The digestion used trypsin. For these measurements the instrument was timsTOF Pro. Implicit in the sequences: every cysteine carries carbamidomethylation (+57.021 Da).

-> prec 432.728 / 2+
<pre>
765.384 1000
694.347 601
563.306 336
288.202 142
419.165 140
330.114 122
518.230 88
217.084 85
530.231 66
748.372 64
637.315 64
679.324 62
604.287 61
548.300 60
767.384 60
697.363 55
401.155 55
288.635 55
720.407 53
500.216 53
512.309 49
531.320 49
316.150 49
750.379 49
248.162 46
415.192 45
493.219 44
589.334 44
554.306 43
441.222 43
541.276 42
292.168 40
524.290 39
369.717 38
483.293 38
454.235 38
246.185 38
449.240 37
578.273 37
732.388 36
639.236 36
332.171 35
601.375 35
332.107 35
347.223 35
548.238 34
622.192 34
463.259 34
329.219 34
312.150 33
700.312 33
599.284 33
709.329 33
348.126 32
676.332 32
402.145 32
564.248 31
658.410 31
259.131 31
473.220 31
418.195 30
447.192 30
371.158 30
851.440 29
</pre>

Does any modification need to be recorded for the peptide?
None.

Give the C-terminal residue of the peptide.
Lysine [K].

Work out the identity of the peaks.
217.084 [SE internal], 248.162 [y2], 316.150 [SEV internal], 329.219 [y3-H2O], 330.114 [MSE-H2O internal], 348.126 [MSE internal], 447.192 [MSEV internal], 500.216 [b5-H2O], 518.230 [b5], 563.306 [y5], 599.284 [b6-H2O], 676.332 [y6-H2O], 694.347 [y6], 765.384 [y7]

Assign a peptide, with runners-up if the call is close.
VAMSEVTK, 0.99

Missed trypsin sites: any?
No missed sites.

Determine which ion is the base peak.
The identity of the m/z 765.384 peak is y7: the last 7 residues (AMSEVTK), charge 1+.

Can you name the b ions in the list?
b5.